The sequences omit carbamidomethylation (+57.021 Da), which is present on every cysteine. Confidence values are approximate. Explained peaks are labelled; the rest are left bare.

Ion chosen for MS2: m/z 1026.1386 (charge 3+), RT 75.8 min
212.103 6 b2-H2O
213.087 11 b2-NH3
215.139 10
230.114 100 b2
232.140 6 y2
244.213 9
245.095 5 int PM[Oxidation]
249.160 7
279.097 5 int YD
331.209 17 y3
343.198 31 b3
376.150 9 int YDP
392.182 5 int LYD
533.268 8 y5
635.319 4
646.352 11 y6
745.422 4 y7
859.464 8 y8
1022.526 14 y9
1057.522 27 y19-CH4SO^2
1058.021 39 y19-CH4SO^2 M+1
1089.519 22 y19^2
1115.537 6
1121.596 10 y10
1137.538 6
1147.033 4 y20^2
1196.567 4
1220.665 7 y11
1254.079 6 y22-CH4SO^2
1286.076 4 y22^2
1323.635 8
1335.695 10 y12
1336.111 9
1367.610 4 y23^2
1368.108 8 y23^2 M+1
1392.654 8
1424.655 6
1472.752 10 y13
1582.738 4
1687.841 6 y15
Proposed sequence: TQLYDYDPM[Oxidation]VM[Oxidation]SQHDVVYNVLSDVGR
Chance of being right: 99%
Modified residues: oxidation on M9 and oxidation on M11 | Molecular formula: C133H202N34O46S2 | Theoretical neutral mass: 3075.3954 Da | Matched intensity: 83% | Bond coverage: 17 of 25 | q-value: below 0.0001 | Residues the ladder does not order: T1-Q2, D5-Y6, P8-M11, S12-Q13, S22-D23, G25-R26

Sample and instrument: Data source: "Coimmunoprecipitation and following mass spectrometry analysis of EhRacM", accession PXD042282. The origin of the sample is Entamoeba histolytica HM-1:IMSS. The sample: strain: HM-1:IMSS; material: trophozoites; genotype: empty vector (pEhEx-HA mock); treatment: DSP crosslinking; medium: BIS medium; extract: anti-HA co-immunoprecipitation eluate. enzyme=trypsin. Data acquired on Orbitrap Fusion Lumos.